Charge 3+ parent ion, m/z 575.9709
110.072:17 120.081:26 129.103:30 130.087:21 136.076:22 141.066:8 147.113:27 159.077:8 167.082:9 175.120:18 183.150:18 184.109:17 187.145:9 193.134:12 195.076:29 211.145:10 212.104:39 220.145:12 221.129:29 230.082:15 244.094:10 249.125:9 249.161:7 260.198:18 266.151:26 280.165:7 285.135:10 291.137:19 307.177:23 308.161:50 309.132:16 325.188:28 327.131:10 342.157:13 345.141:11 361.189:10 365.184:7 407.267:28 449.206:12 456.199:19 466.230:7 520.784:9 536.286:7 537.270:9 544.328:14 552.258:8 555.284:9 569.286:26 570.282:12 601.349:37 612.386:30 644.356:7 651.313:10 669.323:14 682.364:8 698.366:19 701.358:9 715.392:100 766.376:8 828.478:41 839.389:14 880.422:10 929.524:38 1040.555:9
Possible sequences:
1. NPLGTAN[Deamidated]QTINGHFLK - favoured
2. NPLGTANQ[Deamidated]TINGHFLK - outside chance
These differ only in where the modification sits.
Protein: NT-3 growth factor receptor (NTRK3, Q16288) | Position in protein: 382-397 | Taxon: Homo sapiens | Observed mass: 1724.891 Da
Matched peaks (best match):
  715.39 y6
  308.16 b3-NH3
  828.48 y7
  212.10 b2
  929.52 y8
  601.35 y5
  129.10 y1-H2O
  195.08 b2-NH3
  325.19 b3
  407.27 y3
  147.11 y1
  120.08 imm(F)
  307.18 b3-H2O
  130.09 y1-NH3
  456.20 int. NGHF
  698.37 y6-NH3
  183.15 int. PL-CO
  260.20 y2
  110.07 imm(H)
  184.11 a2
  309.13 int. NGH
  544.33 y4
  669.32 b7
  342.16 int. GHF
  345.14 int. N[Deamidated]QT
  244.09 int. N[Deamidated]Q
  880.42 b9-H2O
  211.15 int. PL
  285.14 int. HF
  327.13 int. N[Deamidated]QT-H2O
  651.31 b7-H2O
  537.27 b6-NH3
  701.36 y13++
  520.78 y9-NH3++
  555.28 int. PLGTAN[Deamidated]
  1040.56 y9-NH3
  141.07 int. GT-H2O
  159.08 int. GT
  536.29 b6-H2O
  365.18 b4-NH3
  466.23 b5-NH3

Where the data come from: Sample: Homo sapiens. Proteins were subjected to digestion with trypsin. The data were collected using HCD fragmentation.